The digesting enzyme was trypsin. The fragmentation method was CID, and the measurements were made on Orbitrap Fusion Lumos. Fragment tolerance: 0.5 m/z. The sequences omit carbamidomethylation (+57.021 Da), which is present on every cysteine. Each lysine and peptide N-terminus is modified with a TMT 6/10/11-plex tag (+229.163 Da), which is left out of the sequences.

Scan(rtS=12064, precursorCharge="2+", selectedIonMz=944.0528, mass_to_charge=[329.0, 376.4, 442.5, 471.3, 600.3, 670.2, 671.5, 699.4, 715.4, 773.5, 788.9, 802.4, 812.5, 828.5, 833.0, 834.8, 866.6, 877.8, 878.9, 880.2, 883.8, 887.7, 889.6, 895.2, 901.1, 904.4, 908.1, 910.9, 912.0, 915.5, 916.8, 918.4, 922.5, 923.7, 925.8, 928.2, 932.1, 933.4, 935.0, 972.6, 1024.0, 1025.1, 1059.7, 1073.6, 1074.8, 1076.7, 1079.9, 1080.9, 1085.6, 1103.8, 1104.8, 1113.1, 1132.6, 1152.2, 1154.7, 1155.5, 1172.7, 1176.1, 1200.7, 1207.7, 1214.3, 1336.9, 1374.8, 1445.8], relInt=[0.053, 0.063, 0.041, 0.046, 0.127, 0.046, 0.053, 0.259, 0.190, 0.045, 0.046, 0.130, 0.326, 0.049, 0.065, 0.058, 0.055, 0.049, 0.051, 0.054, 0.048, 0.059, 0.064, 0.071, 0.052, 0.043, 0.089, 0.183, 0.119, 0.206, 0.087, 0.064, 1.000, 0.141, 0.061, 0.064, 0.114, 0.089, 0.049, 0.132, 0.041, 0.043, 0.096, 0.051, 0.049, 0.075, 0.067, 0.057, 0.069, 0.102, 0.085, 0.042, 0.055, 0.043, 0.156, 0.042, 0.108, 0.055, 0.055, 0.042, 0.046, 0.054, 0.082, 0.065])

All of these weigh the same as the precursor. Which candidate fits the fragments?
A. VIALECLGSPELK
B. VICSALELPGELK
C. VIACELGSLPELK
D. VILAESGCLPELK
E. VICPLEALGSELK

C. How many b and y ions does each candidate match? 12 for A, 5 for B, 14 for C, 9 for D and 6 for E.

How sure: secure
Explained peaks: 376.4 y1, 471.3 y2-18, 600.3 y3-18, 715.4 y4, 802.4 b5, 828.5 y5, 915.5 b6 or y6, 935.0 parent-18(2+), 972.6 y7, 1059.7 b8, 1085.6 y8, 1154.7 b9-18, 1155.5 b9-18+i, 1172.7 b9, 1374.8 y10, 1445.8 y11